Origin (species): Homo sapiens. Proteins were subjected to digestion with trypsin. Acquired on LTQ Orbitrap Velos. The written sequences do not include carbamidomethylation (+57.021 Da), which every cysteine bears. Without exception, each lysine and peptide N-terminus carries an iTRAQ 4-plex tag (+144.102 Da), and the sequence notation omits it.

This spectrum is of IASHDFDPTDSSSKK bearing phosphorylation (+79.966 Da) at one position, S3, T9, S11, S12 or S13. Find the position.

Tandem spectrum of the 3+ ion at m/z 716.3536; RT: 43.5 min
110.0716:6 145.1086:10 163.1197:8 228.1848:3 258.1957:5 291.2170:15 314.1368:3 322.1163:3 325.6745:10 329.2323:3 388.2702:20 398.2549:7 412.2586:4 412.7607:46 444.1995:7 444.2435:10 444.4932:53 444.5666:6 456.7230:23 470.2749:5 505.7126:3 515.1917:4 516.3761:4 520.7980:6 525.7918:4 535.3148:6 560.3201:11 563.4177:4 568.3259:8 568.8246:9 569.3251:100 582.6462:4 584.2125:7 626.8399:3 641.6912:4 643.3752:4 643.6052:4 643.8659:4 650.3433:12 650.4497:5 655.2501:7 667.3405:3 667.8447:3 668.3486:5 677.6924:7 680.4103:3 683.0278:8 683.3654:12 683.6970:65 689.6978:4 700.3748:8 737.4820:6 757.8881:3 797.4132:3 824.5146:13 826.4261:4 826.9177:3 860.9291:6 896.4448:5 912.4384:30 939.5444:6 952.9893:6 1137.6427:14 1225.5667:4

With the modification at S3, the peptide reads IAS(ph)HDFDPTDSSSKK. y8++ at 569.3251, y10++ at 700.3748 and y8 at 1137.6427: consistent with S3, not with T9. Ion evidence (y5++ at 412.7607, y8++ at 569.3251 and y8 at 1137.6427) fits S3, not S11. A modification at S3 accounts for y5++ at 412.7607, y8++ at 569.3251 and y8 at 1137.6427, whereas one at S12 does not.

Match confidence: very high, 99%
Peak labels: 569.33 is y8++, 683.70 is precursor-H3PO4+++, 412.76 is y5++, 912.44 is b7-H3PO4, 456.72 is b7-H3PO4++, 291.22 is y1, 1137.64 is y8, 824.51 is y5, 650.34 is b5-H3PO4, 560.32 is y8-H2O++, 145.11 is intact tag, 325.67 is b5-H3PO4++, 700.37 is y10++, 398.25 is b3-H3PO4, 520.80 is y7++, 860.93 is y13-H3PO4++, 737.48 is y4, 535.31 is b4-H3PO4, 939.54 is y6, 110.07 is imm(H), 258.20 is b1, 650.45 is y3, 470.27 is y6++, 896.44 is y14-H3PO4++, 1225.57 is b10-H3PO4, 563.42 is y2, 826.43 is y12++, 515.19 is internal HDFD, 757.89 is y11++, 329.23 is b2, 505.71 is b7++, 314.14 is internal DPT, 797.41 is b6-H3PO4, 826.92 is y12++ isotope, 626.84 is y9++